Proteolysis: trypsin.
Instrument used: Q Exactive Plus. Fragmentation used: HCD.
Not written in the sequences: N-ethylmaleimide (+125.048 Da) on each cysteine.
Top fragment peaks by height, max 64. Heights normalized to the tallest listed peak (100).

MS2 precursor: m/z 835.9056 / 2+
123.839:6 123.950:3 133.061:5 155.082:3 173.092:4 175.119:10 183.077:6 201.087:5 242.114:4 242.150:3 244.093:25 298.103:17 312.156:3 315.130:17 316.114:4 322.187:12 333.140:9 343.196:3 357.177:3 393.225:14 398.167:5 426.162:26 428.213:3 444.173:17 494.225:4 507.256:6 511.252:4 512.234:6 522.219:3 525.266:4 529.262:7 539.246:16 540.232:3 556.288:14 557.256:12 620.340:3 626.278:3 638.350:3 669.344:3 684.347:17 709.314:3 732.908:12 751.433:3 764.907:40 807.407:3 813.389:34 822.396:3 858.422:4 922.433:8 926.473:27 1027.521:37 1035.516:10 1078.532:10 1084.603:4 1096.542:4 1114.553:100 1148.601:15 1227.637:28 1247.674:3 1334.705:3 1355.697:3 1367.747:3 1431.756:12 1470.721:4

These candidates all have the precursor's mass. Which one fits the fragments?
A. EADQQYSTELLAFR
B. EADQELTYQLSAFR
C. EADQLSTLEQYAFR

Select C (EADQLSTLEQYAFR).

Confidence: secure
Explained peaks:
- a2, 173.09
- y1, 175.12
- b2-H2O, 183.08
- b2, 201.09
- int(QL), 242.15
- int(DQ), 244.09
- b3-H2O, 298.10
- int(ADQ), 315.13
- b3, 316.11
- y2, 322.19
- int(DQL), 357.18
- y3, 393.23
- b4-H2O, 426.16
- int(ADQL), 428.21
- b4, 444.17
- a5, 529.26
- b5-H2O, 539.25
- b5-NH3, 540.23
- y4, 556.29
- b5, 557.26
- b6-H2O, 626.28
- y11-H2O 2+, 669.34
- y5, 684.35
- y6, 813.39
- b8, 858.42
- y7, 926.47
- y8, 1027.52
- y9-H2O, 1096.54
- y9, 1114.55
- y10, 1227.64
- y11, 1355.70
- y12, 1470.72